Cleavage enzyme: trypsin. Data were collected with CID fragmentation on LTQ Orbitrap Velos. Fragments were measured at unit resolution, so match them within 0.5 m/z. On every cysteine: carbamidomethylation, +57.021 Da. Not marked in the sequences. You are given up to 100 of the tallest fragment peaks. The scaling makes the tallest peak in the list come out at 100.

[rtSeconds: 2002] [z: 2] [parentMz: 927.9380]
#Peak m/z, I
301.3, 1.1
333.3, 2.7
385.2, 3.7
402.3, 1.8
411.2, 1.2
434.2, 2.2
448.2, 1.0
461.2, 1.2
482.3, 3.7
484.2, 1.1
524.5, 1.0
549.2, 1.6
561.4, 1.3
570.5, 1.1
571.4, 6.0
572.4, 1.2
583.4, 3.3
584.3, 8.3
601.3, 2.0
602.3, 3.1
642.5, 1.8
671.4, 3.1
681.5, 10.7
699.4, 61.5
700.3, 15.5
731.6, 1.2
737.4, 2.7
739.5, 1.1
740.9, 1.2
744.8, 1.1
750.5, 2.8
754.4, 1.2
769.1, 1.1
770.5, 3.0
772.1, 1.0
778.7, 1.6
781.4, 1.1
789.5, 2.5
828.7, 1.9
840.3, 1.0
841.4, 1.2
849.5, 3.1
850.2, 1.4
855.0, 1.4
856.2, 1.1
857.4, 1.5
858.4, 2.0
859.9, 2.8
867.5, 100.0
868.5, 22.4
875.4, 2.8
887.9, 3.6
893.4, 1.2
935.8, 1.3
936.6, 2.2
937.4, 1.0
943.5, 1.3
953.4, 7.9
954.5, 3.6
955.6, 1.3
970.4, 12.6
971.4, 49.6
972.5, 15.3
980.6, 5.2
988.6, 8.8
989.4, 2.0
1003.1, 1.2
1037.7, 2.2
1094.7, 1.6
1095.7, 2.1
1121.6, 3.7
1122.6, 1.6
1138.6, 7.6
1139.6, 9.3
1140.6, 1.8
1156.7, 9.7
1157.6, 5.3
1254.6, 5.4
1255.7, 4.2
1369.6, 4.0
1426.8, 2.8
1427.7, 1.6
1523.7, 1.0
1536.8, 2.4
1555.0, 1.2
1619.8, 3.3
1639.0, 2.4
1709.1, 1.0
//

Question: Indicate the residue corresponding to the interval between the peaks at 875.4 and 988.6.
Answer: The peaks are 113.2 apart, matching leucine or isoleucine (L/I) with residue mass 113.1.

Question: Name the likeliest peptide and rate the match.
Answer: QATQGDCNIPAPPATDAK [high]

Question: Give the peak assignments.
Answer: y9 at 867.5, y7 at 699.4, b9-17 at 971.4, y9 13C at 868.5, y7 13C at 700.3, b9-17 13C at 972.5, b9-18 at 970.4, y7-18 at 681.5, b11 at 1156.7, b11-17 at 1139.6, b9 at 988.6, y6-18 or b6-17 at 584.3, b11-18 at 1138.6, y12 at 1254.6, b11 13C at 1157.6, y10 at 980.6, y12 13C at 1255.7, y13 at 1369.6, b16-18 at 1619.8, y9-18 at 849.5, y6 at 602.3, y8 at 770.5, y14 at 1426.8, b8 at 875.4, y3 at 333.3, y15-18 at 1536.8, y4 at 434.2, b9 13C at 989.4, b11-17 13C at 1140.6, y14 13C at 1427.7

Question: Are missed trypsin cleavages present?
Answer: No, none.

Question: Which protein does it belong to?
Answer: Diazepam-binding inhibitor-like 5 (A0A4X1U377), residues 34 to 51.